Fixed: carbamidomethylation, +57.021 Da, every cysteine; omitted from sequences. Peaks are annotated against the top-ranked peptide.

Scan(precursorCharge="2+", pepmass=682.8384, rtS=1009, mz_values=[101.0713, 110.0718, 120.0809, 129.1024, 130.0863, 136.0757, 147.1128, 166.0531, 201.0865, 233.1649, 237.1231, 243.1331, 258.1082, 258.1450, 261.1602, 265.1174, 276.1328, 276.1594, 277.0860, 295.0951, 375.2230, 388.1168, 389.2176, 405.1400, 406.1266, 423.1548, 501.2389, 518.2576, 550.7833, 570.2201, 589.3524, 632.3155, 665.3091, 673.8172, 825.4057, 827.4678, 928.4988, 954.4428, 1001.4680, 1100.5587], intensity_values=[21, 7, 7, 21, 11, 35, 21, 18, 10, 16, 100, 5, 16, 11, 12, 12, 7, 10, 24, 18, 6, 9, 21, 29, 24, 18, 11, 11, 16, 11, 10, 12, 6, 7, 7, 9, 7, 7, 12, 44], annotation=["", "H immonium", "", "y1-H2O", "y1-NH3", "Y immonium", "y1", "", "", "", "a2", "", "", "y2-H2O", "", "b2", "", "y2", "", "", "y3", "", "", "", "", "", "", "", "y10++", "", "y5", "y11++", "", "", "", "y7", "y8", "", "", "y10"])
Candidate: TYGDTTHTLVEK (0.99)
Mods: none; Molecular formula: C59H93N15O22; Monoisotopic mass: 1363.6620 Da; Mass error: +0.2 ppm; Intensity explained: 50%; Protein: 4-hydroxyphenylpyruvate dioxygenase (HPD, P32754); Neutral mass: 1363.662 Da

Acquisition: Taxon: Homo sapiens. Sample conditions: method: Q Exactive, LC-MS/MS. Which fragmentation method? HCD.